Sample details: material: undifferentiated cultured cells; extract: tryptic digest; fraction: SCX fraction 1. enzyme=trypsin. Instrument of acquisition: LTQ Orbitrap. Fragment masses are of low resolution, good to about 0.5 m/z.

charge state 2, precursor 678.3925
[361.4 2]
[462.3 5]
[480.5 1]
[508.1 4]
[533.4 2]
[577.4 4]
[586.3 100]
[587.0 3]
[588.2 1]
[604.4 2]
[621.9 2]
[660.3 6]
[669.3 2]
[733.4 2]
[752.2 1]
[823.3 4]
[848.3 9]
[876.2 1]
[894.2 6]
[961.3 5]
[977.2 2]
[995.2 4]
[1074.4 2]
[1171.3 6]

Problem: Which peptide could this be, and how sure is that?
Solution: LAPILDEAATTLK [99%]

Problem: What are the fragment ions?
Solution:
ion	m/z
y4	462.3
y8	848.3
y9	961.3
y11	1171.3
y11^2	586.3
b5	508.1
b7	752.2
b8	823.3
b9	894.2
b10	995.2

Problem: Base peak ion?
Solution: The identity of the m/z 586.3 peak is y11^2: the last 11 residues (PILDEAATTLK), charge 2+.

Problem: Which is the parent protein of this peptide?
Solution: Protein disulfide isomerase-like 1-1 (PDIL1-1, Q53LQ0), residues 420 to 432; it is shared, with other genes numbering 2.